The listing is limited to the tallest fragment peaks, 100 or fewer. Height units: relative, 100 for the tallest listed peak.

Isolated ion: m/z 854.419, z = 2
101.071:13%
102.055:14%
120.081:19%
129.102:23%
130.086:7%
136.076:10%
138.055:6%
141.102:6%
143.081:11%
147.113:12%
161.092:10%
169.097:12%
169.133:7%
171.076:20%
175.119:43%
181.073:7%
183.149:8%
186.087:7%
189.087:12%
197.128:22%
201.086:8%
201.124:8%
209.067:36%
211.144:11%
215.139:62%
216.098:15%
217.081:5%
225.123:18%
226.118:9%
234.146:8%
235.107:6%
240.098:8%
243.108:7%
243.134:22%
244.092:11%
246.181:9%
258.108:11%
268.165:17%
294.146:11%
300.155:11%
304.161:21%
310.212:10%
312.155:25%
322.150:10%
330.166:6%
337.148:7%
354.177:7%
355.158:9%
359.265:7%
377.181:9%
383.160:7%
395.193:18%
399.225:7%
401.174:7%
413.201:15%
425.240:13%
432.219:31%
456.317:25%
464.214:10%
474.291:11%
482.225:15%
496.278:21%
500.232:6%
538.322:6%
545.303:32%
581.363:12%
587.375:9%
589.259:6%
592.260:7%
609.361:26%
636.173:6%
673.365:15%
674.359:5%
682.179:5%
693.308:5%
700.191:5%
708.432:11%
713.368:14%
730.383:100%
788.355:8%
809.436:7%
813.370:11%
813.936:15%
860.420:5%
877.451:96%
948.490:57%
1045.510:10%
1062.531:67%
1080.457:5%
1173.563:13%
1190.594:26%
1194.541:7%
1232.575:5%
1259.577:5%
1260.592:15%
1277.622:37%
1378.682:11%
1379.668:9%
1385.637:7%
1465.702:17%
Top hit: ELSTSQNAFGQLQER
Chance of being right: 0.99
PTMs: none; Molecular formula: C71H114N22O27; Source protein: Kinesin-like kinetochore motor protein CENP-meta (cmet, Q9NCG0); Neutral mass: 1706.823 Da; Order taken from the database: E1-L2
Peak assignments:
101.071	Imm-Q
102.055	a_1
120.081	Imm-F
161.092	int(ST-CO)
171.076	int(ST-H2O)
175.119	y_1
186.087	int(NA)
189.087	int(ST)
201.124	int(LS)
215.139	a_2
216.098	int(SQ)
225.123	b_2-H2O
240.098	int(QE-H2O)
243.108	int(QN)
243.134	b_2
258.108	int(QE)
304.161	y_2
312.155	b_3-H2O
330.166	b_3
401.174	int(SQNA)
413.201	b_4-H2O
432.219	y_3
500.232	b_5-H2O
545.303	y_4
673.365	y_5
730.383	y_6
813.370	b_8-H2O
860.420	y_7-NH3
877.451	y_7
948.490	y_8
1045.510	y_9-NH3
1062.531	y_9
1173.563	y_10-NH3
1190.594	y_10
1260.592	y_11-NH3
1277.622	y_11
1378.682	y_12
1465.702	y_13

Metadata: Species sampled: Drosophila melanogaster. Peptides were generated by digestion with trypsin. Recorded with HCD fragmentation (instrument: Q Exactive).